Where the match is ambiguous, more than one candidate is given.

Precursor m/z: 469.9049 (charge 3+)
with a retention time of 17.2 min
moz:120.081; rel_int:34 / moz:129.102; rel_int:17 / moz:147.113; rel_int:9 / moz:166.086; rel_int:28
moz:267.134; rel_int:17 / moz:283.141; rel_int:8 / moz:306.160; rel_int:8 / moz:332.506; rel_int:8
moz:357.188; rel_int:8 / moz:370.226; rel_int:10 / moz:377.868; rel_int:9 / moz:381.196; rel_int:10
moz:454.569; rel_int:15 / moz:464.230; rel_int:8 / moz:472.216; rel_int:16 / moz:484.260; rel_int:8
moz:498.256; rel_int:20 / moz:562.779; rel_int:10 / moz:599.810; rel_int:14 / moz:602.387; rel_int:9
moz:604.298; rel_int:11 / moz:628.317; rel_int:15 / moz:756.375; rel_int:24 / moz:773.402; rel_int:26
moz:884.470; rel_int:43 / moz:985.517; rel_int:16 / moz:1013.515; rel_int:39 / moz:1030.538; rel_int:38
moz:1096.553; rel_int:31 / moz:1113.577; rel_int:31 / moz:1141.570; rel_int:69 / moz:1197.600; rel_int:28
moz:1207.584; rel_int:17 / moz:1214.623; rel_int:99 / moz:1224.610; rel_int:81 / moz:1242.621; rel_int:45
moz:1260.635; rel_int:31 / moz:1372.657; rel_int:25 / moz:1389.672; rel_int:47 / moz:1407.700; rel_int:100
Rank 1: READRQKEQTF
Posterior probability: 99%
Modifications: none
Monoisotopic mass: 1406.6902 Da
Fragment assignments: 1407.700 = parent | 1214.623 = a10 | 1224.610 = b10-H2O | 1141.570 = b9 | 1242.621 = b10 | 884.470 = b7 | 1013.515 = b8 | 120.081 = Imm-F | 1113.577 = a9 | 166.086 = y1 | 756.375 = b6 | 498.256 = b8-H2O++ | 267.134 = y2 | 985.517 = a8 | 472.216 = b4 | 628.317 = b5 | 562.779 = b9-NH3++ | 464.230 = parent-NH3+++ | 357.188 = b3

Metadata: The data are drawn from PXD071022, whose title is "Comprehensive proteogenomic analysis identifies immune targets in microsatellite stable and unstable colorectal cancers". The sample material stems from Homo sapiens. No digest: the peptides were measured without adding a protease. The instrument used was Orbitrap Ascend.